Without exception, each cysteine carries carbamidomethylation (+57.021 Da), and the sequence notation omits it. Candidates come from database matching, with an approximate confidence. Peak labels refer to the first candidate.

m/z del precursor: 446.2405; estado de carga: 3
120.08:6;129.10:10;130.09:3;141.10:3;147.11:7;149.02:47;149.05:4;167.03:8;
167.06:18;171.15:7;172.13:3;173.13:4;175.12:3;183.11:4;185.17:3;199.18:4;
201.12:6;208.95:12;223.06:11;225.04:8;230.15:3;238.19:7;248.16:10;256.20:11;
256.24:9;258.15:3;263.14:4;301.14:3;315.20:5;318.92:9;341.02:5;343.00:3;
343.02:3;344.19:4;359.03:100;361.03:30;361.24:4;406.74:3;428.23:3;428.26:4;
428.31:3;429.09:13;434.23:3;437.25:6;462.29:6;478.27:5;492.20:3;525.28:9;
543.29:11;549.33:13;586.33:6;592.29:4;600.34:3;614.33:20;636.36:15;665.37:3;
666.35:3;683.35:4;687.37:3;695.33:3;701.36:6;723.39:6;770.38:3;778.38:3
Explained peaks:
- y1, 147.11
- y2, 248.16
- y3, 361.24
- y4, 462.29
- y5, 549.33
- y6, 636.36
- y7, 723.39
- b5, 543.29
- b6, 614.33
- b7, 701.36
- y1-H2O, 129.10
- y1-NH3, 130.09
- y2-H2O, 230.15
- b5-H2O, 525.28
- b5-H2O^2, 263.14
- b7-H2O, 683.35
- b8-H2O, 770.38
- a2, 201.12
- a6, 586.33
- internal-LRAS, 428.26
Top candidate: DLRASASSSTLTK
Certainty: very strong, 99%
PTMs: none | Chemical formula: C54H97N17O22 | Precursor error: +0.2 ppm | Share of listed intensity explained: 28% | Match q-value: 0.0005

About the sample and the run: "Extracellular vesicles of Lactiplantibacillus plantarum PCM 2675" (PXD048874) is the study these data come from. The sample: organism: Lactiplantibacillus plantarum; strain: PCM 2675; material: extracellular vesicles; medium: MRS agar. Proteolytic enzyme: trypsin. Acquisition was done on Q Exactive HF.